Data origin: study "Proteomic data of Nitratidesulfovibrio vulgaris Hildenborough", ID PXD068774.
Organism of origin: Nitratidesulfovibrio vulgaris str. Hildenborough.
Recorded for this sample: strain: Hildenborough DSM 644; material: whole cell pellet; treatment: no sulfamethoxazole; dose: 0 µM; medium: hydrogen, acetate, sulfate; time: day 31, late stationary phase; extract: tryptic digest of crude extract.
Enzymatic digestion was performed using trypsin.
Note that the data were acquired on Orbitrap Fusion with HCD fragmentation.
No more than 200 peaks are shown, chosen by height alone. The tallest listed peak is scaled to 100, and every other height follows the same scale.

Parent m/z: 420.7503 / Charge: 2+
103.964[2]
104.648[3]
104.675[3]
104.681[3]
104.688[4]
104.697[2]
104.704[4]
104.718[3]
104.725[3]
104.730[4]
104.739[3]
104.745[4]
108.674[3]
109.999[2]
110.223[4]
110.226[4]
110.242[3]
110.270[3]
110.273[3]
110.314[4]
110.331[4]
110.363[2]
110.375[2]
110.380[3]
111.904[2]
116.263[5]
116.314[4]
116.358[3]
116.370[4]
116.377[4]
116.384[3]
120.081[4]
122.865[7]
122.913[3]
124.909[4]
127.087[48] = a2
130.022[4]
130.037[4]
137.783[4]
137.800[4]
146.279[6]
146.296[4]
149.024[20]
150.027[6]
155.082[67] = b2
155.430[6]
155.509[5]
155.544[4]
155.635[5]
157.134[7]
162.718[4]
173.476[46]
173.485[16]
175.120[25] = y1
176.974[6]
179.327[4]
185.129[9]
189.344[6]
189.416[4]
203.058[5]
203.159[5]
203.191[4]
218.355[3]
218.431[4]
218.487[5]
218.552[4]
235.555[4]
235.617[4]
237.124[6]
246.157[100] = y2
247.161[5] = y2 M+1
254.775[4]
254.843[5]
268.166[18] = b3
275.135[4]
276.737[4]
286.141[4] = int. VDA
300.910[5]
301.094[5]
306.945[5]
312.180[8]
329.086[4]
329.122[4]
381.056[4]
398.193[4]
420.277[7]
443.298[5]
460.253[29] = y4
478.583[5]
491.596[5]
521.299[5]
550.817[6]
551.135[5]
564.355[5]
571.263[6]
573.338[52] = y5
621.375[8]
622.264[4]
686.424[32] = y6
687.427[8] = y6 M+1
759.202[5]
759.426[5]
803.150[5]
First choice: GPLIVDAR
Probability: 95%
Modified residues: none
Elemental formula: C37H65N11O11
Precursor error: -0.5 ppm
Intensity explained: 45%
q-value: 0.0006
Protein: 3-octaprenyl-4-hydroxybenzoate carboxy-lyase family protein (DVU_2320, Q729N0)